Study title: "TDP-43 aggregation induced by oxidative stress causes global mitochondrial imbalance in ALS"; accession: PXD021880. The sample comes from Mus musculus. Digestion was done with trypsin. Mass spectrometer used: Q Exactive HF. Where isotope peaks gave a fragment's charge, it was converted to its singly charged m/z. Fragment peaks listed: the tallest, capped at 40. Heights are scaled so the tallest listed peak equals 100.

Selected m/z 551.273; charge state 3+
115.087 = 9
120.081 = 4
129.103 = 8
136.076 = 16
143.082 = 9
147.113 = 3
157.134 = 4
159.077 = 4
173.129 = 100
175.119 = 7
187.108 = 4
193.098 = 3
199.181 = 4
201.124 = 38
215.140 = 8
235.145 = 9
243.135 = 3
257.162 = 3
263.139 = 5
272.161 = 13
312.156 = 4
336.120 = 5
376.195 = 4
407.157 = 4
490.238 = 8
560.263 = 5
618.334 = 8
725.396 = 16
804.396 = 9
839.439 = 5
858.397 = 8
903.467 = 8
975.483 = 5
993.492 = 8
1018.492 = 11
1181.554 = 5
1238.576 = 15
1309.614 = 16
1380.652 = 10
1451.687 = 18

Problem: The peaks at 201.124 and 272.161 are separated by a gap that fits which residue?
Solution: They sit 71.037 apart, and that matches alanine (A) (residue mass 71.037).

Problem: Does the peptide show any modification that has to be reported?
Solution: Yes, the peptide bears carbamidomethylation on E10.

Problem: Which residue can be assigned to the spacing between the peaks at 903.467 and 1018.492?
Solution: The match is aspartate (D): gap 115.025, residue mass 115.027.

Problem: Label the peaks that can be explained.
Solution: 175.119 = y1 | 376.195 = y3 | 490.238 = y4 | 618.334 = y5 | 804.396 = y6 | 903.467 = y7 | 1018.492 = y8 | 1181.554 = y9 | 1238.576 = y10 | 1309.614 = y11 | 1380.652 = y12 | 1451.687 = y13 | 201.124 = b2 | 272.161 = b3 | 173.129 = a2 | 115.087 = internal AA-CO | 143.082 = internal AA | 336.120 = internal GYD | 407.157 = internal AGYD | 136.076 = Y immonium

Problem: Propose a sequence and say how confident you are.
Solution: SLAAAGYDVE(cam)KNNSR 0.85

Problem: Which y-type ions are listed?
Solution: y1, y3, y4, y5, y6, y7, y8, y9, y10, y11, y12 and y13.

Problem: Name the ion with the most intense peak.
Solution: Peak at m/z 173.129, assigned a2: the first 2 residues (SL), charge 1+, minus CO.

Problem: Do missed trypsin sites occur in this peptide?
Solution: missed=1; after K11.

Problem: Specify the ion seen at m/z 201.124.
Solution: The peak at m/z 201.124 is the ion b2, which here means the first 2 residues (SL), charge 1+.